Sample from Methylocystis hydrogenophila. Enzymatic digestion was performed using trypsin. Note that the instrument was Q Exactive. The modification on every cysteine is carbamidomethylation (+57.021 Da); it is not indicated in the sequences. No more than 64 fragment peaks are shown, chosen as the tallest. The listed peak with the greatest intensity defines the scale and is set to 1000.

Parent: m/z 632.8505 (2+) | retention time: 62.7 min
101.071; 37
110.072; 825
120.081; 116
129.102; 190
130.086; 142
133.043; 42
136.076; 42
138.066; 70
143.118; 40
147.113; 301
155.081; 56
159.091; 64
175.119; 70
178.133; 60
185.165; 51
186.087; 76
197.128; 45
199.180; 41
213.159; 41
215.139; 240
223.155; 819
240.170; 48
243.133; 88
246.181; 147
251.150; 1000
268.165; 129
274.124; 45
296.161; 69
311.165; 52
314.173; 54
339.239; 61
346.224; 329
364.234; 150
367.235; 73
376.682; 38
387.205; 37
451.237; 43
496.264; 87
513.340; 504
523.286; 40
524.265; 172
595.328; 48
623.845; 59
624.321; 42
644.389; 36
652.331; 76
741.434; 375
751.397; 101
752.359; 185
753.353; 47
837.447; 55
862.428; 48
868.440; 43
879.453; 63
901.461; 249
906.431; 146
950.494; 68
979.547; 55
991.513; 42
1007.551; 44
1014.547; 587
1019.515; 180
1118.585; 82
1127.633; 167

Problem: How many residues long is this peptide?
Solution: Peptide length = 11 residues.

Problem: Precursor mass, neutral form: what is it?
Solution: The neutral mass is 1263.686 Da, from (m/z − 1.00728) × 2.

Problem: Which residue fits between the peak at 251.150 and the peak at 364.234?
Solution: Spacing 113.084 -> leucine or isoleucine (L/I), residue mass 113.084.

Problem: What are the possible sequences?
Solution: HLLCPMPGLVK
Assignment confidence: 0.99

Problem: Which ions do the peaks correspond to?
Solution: immonium H (110.072); y1-H2O (129.102); y1-NH3 (130.086); immonium C(cam) (133.043); y1 (147.113); int(PG) (155.081); int(LV-CO) (185.165); int(LV) (213.159); a2 (223.155); y2 (246.181); b2 (251.150); int(PGL) (268.165); int(LC) (274.124); b5 2+ (311.165); b3-H2O (346.224); b3 (364.234); int(PGLV) (367.235); b6 2+ (376.682); int(LLC) (387.205); y8 2+ (451.237); y5 (513.340); b4 (524.265); int(PMPGLV) (595.328); prec-H2O 2+ (623.845); y7 (741.434); b6 (752.359); y8 (901.461); b8 (906.431); y9 (1014.547); b9 (1019.515); b10 (1118.585); y10 (1127.633)

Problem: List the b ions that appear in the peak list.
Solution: b2, b3, b4, b5, b6, b8, b9 and b10.

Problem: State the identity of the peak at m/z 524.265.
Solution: Peak m/z 524.265 -> b4: the first 4 residues (HLLC), charge 1+.

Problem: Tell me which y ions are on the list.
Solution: y1, y2, y5, y7, y8, y9 and y10.

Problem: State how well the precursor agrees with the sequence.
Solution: By calculation the m/z is 632.8489, which means an error of +2.6 ppm.